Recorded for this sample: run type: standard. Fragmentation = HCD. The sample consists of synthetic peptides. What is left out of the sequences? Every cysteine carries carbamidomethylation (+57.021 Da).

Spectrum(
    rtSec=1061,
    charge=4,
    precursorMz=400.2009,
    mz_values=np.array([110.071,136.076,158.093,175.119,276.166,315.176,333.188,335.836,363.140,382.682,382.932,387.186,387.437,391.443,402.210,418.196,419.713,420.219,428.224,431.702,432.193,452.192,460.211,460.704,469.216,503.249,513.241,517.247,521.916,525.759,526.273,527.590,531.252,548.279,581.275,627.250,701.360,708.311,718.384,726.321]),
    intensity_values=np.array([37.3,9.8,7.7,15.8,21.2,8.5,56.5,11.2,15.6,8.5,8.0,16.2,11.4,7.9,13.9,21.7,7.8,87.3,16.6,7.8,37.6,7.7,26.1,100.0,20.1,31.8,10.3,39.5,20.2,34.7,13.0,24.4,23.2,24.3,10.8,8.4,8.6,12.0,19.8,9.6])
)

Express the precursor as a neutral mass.
That works out to 1596.774 Da: (m/z − 1.00728) × 4.

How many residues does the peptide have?
Number of residues: 14.

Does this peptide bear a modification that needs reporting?
No.

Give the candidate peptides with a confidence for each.
1) QNHYTVHGLQSGTR | 99%

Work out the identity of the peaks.
b8-NH3²⁺ at 460.704; y4 at 420.219; y3 at 333.188; b9-NH3²⁺ at 517.247; b7-NH3²⁺ at 432.193; imm H at 110.071; b9²⁺ at 525.759; b8-H2O²⁺ at 460.211; y5 at 548.279; y5-NH3 at 531.252; y2 at 276.166; b8²⁺ at 469.216; y7 at 718.384; y8²⁺ at 428.224; y1 at 175.119; b3-NH3 at 363.140; y4-H2O at 402.210; b10-NH3²⁺ at 581.275; imm Y at 136.076; b6-NH3 at 726.321; y7-NH3 at 701.360; y3-H2O at 315.176; b5-NH3 at 627.250; y8-NH3²⁺ at 419.713; b7-H2O²⁺ at 431.702; y1-NH3 at 158.093